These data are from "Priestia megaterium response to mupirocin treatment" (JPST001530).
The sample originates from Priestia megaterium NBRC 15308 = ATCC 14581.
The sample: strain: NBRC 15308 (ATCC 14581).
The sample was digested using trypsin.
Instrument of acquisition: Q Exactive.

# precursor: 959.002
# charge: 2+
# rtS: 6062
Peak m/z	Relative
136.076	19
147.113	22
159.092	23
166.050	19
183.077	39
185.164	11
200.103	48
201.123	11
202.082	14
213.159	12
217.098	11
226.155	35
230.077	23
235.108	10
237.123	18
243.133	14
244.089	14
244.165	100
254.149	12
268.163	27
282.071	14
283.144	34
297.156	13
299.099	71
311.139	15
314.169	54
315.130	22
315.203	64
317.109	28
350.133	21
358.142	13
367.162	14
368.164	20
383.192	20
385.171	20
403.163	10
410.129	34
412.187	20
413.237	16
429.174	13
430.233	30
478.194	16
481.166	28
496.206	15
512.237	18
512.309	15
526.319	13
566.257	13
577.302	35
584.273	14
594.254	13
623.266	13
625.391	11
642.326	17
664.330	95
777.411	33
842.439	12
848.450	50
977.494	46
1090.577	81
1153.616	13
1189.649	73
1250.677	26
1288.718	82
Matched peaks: y1 +K (147.113); y2 +P (244.165); y3 +A (315.203); y4 +D (430.233); y5 +F (577.302); y6 +S (664.330); y7 +L (777.411); y8 +A (848.450); y9 +E (977.494); y10 +L (1090.577); y11 +V (1189.649); y12 +V (1288.718); b2 +AQ (200.103); b3 +D (315.130); b4 +N (429.174); y2-H2O (226.155); b2-NH3 (183.077); internal IV-CO (185.164); internal SI (201.123); internal NS (202.082); internal IV (213.159); internal SF-H2O (217.098); internal DN (230.077); internal SF (235.108); internal LE (243.133); internal DNS-H2O (299.099); internal LEA (314.169); internal DNS (317.109); internal SFD (350.133); internal VLEA (413.237)
Ranking: {"AQDNSIVVLEALSFDAPK": 0.99}
Mods: none; Formula: C85H137N21O29; Calculated mass: 1915.9891 Da; Explained intensity: 66%; Bonds covered: 15 of 17; Protein match: Large ribosomal subunit protein uL4 (rplD, A0A0B6AFX0); Neutral mass: 1915.989 Da